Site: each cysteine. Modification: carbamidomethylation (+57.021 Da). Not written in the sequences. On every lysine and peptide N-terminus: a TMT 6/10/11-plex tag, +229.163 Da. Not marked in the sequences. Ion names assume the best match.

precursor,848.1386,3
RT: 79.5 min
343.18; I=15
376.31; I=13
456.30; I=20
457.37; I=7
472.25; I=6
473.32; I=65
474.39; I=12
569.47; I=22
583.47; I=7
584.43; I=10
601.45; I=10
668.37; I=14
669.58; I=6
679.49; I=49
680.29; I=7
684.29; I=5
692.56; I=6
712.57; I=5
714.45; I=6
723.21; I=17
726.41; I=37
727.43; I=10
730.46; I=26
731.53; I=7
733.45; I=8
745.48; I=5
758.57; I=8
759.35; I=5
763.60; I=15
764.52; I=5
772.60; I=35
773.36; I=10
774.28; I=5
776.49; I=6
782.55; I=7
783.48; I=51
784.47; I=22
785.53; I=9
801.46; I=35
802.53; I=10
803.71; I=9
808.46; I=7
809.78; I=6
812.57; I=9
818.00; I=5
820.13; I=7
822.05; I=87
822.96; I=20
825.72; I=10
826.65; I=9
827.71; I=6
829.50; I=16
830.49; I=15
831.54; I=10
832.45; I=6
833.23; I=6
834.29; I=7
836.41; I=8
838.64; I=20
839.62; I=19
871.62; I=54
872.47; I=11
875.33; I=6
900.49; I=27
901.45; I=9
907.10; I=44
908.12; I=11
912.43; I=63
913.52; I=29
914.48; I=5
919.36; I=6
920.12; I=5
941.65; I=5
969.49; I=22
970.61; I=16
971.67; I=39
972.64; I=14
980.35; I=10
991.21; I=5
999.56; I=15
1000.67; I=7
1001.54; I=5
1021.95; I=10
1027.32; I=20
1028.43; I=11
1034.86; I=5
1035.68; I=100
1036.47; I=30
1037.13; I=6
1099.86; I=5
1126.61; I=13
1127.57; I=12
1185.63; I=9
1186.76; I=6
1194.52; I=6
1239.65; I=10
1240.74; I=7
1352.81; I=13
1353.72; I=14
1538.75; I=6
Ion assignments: 376.31 y1 +K | 473.32 y2 +P | 601.45 y3 +Q | 730.46 y4 +E | 801.46 y5 +A | 900.49 y6 +V | 999.56 y7 +V | 1185.63 y9 +SV | 1021.95 y17^2+ | 1099.86 y18^2+ +R | 679.49 b10^2+ | 723.21 b11^2+ +S | 772.60 b12^2+ +V | 822.05 b13^2+ +V | 871.62 b14^2+ +V | 907.10 b15^2+ +A | 971.67 b16^2+ +E | 1035.68 b17^2+ +Q | 456.30 y2-NH3 | 783.48 y5-H2O | 726.41 b4-H2O | 763.60 b12-H2O^2+ | 584.43 y3-NH3 or y9-H2O^2+ | 457.37 y2-NH3 isotope | 474.39 y2 isotope | 727.43 b4-H2O isotope | 731.53 y4 isotope | 784.47 y5-H2O isotope | 802.53 y5 isotope | 901.45 y6 isotope | 1000.67 y7 isotope | 1186.76 y9 isotope
Top candidate: DRGWTIGNLDSVVVAEQPK
Confidence: 99%
Mods: only the fixed ones
Formula: C107[13C]8H186N28[15N]2O34
Calculated mass: 2541.3957 Da
Precursor error: -0.7 ppm
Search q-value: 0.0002
Taxon: Synechococcus elongatus
Neutral mass: 2541.394 Da

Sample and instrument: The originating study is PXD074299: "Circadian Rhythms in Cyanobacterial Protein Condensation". The sample was sourced from Synechococcus elongatus PCC 7942 = FACHB-805. The sample: strain: PCC 7942; time: dawn; extract: soluble supernatant fraction. The proteins had been digested by trypsin. Fragmentation was carried out by CID, with Orbitrap Fusion Lumos as the instrument. Fragments were measured at unit resolution, so match them within 0.5 m/z.